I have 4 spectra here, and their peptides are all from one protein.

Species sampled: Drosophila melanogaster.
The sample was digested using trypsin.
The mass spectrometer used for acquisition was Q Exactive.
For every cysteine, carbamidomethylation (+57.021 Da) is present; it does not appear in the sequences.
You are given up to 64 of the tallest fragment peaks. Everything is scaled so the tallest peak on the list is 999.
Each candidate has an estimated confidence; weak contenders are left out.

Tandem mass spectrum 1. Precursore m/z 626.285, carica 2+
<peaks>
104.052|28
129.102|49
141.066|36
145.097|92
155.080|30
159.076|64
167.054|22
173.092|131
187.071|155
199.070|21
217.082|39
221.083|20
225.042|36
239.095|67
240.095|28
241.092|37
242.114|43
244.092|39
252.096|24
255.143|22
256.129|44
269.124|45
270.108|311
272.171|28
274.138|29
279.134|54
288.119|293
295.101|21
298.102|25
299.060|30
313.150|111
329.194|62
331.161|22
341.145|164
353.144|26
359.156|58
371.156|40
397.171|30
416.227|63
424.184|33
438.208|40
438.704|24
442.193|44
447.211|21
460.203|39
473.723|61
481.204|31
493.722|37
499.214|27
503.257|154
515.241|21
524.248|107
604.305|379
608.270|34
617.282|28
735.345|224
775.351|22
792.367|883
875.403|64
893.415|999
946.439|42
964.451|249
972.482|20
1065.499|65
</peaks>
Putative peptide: ADTATGMTSSGPR
Confidence: 99%
Fragment ions: M immonium 104.05, int TA-CO 145.10, int GP 155.08, a2 159.08, int TA 173.09, b2 187.07, int DT-H2O 199.07, int DT 217.08, int SGP 242.11, y2-NH3 255.14, int TAT-H2O 256.13, b3-H2O 270.11, y2 272.17, int TAT 274.14, b3 288.12, y3 329.19, a4 331.16, b4-H2O 341.15, b4 359.16, y4 416.23, y9-H2O^2 438.21, b5-H2O 442.19, y9^2 447.21, b5 460.20, y10-H2O^2 473.72, b6-H2O 499.21, y5 503.26, y11-H2O^2 524.25, y6 604.31, parent-H2O^2 617.28, y7 735.35, y8 792.37, y9-H2O 875.40, y9 893.42, y10-H2O 946.44, y10 964.45, y11 1065.50

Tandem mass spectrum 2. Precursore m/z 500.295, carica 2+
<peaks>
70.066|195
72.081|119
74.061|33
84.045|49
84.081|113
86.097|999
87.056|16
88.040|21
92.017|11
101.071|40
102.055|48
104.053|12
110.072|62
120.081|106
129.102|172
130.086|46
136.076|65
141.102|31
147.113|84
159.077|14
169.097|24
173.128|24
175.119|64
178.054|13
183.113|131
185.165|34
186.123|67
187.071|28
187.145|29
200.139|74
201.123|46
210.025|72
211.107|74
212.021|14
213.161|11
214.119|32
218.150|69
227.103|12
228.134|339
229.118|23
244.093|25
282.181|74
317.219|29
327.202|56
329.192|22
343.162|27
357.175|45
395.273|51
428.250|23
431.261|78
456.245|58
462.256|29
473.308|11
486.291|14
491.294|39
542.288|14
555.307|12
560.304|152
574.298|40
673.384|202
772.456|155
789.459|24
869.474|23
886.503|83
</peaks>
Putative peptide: INVIENVAK
Confidence: 99%
Fragment ions: V immonium 72.08, E-H2O immonium 84.05, K-NH3 immonium 84.08, L/I immonium 86.10, N immonium 87.06, E immonium 102.06, y1-H2O 129.10, y1-NH3 130.09, y1 147.11, int VI-CO 185.17, int NV-CO 186.12, a2 200.14, y2-NH3 201.12, b2-NH3 211.11, int VI 213.16, int NV 214.12, y2 218.15, b2 228.13, int EN 244.09, y3 317.22, b3 327.20, int ENV 343.16, int IEN 357.18, y4 431.26, int NVIE 456.25, parent-H2O^2 491.29, y5-H2O 542.29, y5 560.30, y6 673.38, y7 772.46, y8-NH3 869.47, y8 886.50

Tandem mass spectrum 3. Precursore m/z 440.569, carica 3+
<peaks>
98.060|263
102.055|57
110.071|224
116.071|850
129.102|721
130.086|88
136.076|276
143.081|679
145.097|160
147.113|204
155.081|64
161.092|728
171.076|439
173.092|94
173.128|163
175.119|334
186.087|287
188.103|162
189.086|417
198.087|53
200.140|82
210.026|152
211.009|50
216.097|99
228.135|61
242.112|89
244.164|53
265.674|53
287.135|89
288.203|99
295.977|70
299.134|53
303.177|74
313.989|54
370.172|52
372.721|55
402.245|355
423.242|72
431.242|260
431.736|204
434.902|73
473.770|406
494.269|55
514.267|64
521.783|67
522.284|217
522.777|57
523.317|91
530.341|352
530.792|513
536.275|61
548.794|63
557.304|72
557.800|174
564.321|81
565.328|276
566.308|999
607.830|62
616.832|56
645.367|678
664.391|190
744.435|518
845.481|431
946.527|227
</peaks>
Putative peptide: STANTTVDKVQR
Confidence: 99%
Fragment ions: int TA-CO 145.10, int TA-H2O 155.08, a2 161.09, b2-H2O 171.08, int TA 173.09, y1 175.12, int AN 186.09, int NT-CO 188.10, b2 189.09, int NT-H2O 198.09, int VQ-CO 200.14, int NT 216.10, int VQ 228.14, b3-H2O 242.11, y4^2 265.67, int TAN 287.14, y2 303.18, y6^2 372.72, y3 402.25, y7^2 423.24, y8^2 473.77, y9-H2O^2 521.78, y4 530.34, y9^2 530.79, y10-H2O^2 557.30, y10-NH3^2 557.80, y10^2 566.31, y11-H2O^2 607.83, y11^2 616.83, y5 645.37, y6 744.44, y7 845.48, y8 946.53

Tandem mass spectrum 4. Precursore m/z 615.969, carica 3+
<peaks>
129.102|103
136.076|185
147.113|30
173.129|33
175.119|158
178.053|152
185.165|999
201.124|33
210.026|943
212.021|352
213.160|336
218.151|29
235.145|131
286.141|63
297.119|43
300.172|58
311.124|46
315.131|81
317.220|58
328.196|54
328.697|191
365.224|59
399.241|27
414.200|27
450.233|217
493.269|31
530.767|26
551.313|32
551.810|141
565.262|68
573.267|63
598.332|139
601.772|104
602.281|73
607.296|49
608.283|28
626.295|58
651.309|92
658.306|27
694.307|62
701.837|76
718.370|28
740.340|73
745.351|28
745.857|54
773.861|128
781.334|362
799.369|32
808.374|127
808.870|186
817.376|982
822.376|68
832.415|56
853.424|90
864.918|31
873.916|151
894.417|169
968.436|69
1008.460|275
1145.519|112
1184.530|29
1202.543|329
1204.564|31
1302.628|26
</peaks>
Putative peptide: VLSGSTVGHNISEDSTSR
Confidence: 99%
Fragment ions: int LS-CO 173.13, y1 175.12, a2 185.17, int LS 201.12, b2 213.16, y4 450.23, y5 565.26, y10^2 573.27, y11^2 601.77, y12^2 651.31, y6 694.31, y13^2 701.84, y14^2 745.35, y15^2 773.86, y7 781.33, y16-H2O^2 808.37, y16-NH3^2 808.87, y16^2 817.38, y17-H2O^2 864.92, y17^2 873.92, y8 894.42, y9 1008.46, y10 1145.52, y11-H2O 1184.53, y11 1202.54

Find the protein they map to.
SAXO downstream of blistered (Sdb, A1Z9M5).